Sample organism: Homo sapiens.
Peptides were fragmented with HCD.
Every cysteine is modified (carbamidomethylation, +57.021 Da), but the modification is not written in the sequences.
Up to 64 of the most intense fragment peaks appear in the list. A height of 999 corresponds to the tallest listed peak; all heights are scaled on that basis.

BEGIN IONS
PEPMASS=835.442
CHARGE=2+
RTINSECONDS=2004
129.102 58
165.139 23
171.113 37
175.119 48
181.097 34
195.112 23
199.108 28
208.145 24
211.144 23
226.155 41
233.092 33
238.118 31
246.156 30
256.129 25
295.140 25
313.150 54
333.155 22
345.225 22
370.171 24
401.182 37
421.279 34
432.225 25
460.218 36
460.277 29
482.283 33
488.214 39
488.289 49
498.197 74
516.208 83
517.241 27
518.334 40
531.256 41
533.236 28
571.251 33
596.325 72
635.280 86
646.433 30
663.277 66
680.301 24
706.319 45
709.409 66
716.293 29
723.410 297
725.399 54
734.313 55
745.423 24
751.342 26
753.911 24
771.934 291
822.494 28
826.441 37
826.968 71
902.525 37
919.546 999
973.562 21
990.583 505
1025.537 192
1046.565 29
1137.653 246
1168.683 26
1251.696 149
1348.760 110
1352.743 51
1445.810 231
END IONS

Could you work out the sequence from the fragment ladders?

For precursor m/z 835.442 and charge 2+: neutral mass 1668.869 Da.

y series, C-terminal end first, starting from the mass of water plus a proton (19.018):
y1 175.119: +156.101 = R
y2 246.156: +71.037 = A
y3 345.225: +99.069 = V
y4 482.283: +137.058 = H
y5 596.325: +114.042 = N
y6 709.409: +113.084 = L/I
y7 822.494: +113.085 = L/I
y8 919.546: +97.052 = P
y9 990.583: +71.037 = A
y10 1137.653: +147.070 = F
y11 1251.696: +114.043 = N
y12 1352.743: +101.047 = T
Whole peptide (MH+) minus the last y ion: 317.13 = a gap that could be M + W

Beginning at a proton (1.007), read the b ions from the N-terminus:
b(n) 533.236: +532.229 = a stretch of undetermined residues
b(n) 680.301: +147.065 = F
b(n) 751.342: +71.041 = A

Combined: {317.13}TNFAPLLNHVAR. These steps give only the mass of each gap. Any L could be I.

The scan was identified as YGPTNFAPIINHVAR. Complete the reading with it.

Gap 317.13 -> YGP (317.138)
Its calculated mass is 1668.874 Da, and the precursor gives 1668.869.

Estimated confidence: confident
Peak labels: internal VA at 171.113, y1 at 175.119, internal PT-H2O at 181.097, internal PT at 199.108, internal PI at 211.144, internal GPT-H2O at 238.118, y2 at 246.156, internal GPT at 256.129, internal PTN-H2O at 295.140, internal PTN at 313.150, internal NFA at 333.155, y3 at 345.225, internal GPTN at 370.171, b4-H2O at 401.182, internal PTNF at 460.218, y8^2 at 460.277, y4 at 482.283, b5-NH3 at 516.208, internal PTNFA at 531.256, b5 at 533.236, y5 at 596.325, b6-NH3 at 663.277, b6 at 680.301, y6 at 709.409, y13^2 at 725.399, b7-NH3 at 734.313, b7 at 751.342, y14^2 at 753.911, y7 at 822.494, p-H2O^2 at 826.441, y8-NH3 at 902.525, y8 at 919.546, y9-NH3 at 973.562, y9 at 990.583, y10 at 1137.653, y11 at 1251.696, y12 at 1352.743